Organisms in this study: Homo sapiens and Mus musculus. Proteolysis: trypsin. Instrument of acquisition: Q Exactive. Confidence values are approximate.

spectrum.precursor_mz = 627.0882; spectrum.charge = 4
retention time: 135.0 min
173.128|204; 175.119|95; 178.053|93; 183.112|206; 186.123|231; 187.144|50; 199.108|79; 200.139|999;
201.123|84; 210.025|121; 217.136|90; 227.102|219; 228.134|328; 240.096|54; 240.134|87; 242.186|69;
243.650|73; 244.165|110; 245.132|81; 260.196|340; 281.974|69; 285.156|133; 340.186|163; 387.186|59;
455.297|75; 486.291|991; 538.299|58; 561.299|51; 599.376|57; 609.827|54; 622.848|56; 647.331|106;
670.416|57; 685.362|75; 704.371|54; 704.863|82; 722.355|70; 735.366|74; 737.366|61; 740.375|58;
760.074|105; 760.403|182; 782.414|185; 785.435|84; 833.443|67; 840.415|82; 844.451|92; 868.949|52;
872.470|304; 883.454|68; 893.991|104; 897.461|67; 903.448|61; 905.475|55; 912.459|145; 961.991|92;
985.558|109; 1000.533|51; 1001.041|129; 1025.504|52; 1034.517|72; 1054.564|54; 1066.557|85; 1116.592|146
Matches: {"NLGIGKVSSFEEKMISDAIPELK": 0.99}
Calculated mass: 2504.3196 Da; Bond coverage: 15 of 22; Protein's organism: Homo sapiens; Precursor neutral mass: 2504.324 Da; Residues the ladder does not order: N1-L2, G5-K6, S9-E12, P20-E21, L22-K23
Ions assigned: 200.14 -> a(2) | 486.29 -> y(4) | 260.20 -> y(2) | 228.13 -> b(2) | 872.47 -> y(8) | 186.12 -> internal-GK | 227.10 -> internal-PE | 183.11 -> internal-IS-H2O | 173.13 -> internal-IS-CO | 760.40 -> y(21)^3+ isotope | 340.19 -> internal-IPE | 1116.59 -> y(10) | 912.46 -> y(16)^2+ | 285.16 -> b(3) | 985.56 -> y(9) | 760.07 -> y(21)^3+ | 961.99 -> y(17)^2+ | 217.14 -> internal-MI-CO | 785.44 -> y(7) | 201.12 -> internal-IS | 245.13 -> internal-MI | 199.11 -> internal-PE-CO | 243.65 -> y(4)^2+ | 242.19 -> y(2)-H2O | 903.45 -> y(16)-H2O^2+ | 387.19 -> internal-EEK | 599.38 -> y(5) | 670.42 -> y(6) | 622.85 -> y(11)^2+ | 1054.56 -> y(19)^2+ | 868.95 -> y(15)^2+